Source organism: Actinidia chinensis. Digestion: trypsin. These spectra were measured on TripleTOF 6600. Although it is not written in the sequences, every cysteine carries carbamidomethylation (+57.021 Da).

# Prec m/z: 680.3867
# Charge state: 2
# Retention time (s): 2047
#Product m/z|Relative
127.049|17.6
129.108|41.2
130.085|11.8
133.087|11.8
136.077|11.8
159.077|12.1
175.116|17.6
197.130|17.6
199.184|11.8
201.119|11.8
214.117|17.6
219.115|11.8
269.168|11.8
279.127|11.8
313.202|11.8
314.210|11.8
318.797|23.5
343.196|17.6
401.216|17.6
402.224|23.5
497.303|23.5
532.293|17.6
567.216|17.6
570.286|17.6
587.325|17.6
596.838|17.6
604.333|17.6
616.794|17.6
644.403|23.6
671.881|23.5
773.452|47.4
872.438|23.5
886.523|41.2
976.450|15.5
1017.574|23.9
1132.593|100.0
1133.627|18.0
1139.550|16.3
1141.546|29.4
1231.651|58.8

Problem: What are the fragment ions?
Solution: 175.116 -> y_1 +R | 644.403 -> y_6 | 773.452 -> y_7 +E | 886.523 -> y_8 +L | 1017.574 -> y_9 +M | 1132.593 -> y_10 +D | 1231.651 -> y_11 +V | 343.196 -> b_3 +KVD | 587.325 -> b_5 +ML | 872.438 -> b_8 +EGV | 570.286 -> b_5-NH3 | 671.881 -> precursor-NH3^2

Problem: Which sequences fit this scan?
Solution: KVDMLEGVSILR
Confidence: 99%

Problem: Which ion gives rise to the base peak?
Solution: m/z 1132.593 is assigned as y_10, that is, the last 10 residues (DMLEGVSILR), charge 1+.

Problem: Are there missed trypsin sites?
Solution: 1, after K1.